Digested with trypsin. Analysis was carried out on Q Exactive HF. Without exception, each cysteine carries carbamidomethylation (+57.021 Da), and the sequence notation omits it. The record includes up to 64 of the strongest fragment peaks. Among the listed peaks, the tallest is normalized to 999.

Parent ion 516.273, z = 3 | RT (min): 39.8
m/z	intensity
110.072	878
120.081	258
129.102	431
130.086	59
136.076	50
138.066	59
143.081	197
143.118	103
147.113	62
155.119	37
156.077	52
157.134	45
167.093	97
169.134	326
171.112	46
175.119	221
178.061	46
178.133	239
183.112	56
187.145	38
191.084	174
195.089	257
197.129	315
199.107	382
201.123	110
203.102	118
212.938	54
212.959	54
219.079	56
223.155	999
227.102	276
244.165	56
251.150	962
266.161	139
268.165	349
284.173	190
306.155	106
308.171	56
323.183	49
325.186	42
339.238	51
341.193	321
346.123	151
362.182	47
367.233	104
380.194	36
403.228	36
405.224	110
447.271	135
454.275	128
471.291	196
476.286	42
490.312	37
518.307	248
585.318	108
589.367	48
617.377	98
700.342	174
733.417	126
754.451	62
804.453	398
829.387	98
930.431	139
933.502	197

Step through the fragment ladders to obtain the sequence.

The precursor is at m/z 516.273, its charge is 3+, and its neutral mass is 1545.797 Da.

y fragments, read from the C-terminus, starting with one water and one proton (19.018):
y1 147.113: +128.095 = K
y2 284.173: +137.060 = H
y3 341.193: +57.020 = G
y4 454.275: +113.082 = L/I
y5 585.318: +131.043 = M
y6 700.342: +115.024 = D
y7 829.387: +129.045 = E
y8 930.431: +101.044 = T
MH+ - last y ion: 616.37 = a gap, left open

b ladder (N-terminus first), start = proton (1.007):
b2 251.150: +250.143 = perhaps H + L/I (order unknown)
b4 447.271: +196.121 = perhaps P + V (order unknown)
b5 518.307: +71.036 = A
b6 617.377: +99.070 = V

Combined: [250.143 Da][196.121 Da]AVTEDMLGHK. These steps give only the mass of each gap. I and L are not distinguished.

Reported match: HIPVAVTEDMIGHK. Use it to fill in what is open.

250.143: HI, 250.143 by calculation
196.121: PV, 196.121 by calculation
Calculated mass 1545.797 Da; observed 1545.797 Da.

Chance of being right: 99%
Peak identities: 110.07 is Imm-H, 129.10 is y1-18, 130.09 is y1-17, 143.12 is VA-28 internal, 147.11 is y1, 167.09 is GH-28 internal, 169.13 is PV-28 internal, 171.11 is VA internal, 183.11 is VT-18 internal, 195.09 is GH internal, 197.13 is PV internal, 201.12 is VT internal, 223.16 is a2, 251.15 is b2, 266.16 is y2-18, 268.17 is PVA internal, 284.17 is y2, 308.17 is IGH internal, 323.18 is y3-18, 341.19 is y3, 346.12 is TED internal, 367.23 is PVAV internal, 447.27 is b4, 454.28 is y4, 490.31 is a5, 518.31 is b5, 585.32 is y5, 617.38 is b6, 700.34 is y6, 829.39 is y7, 930.43 is y8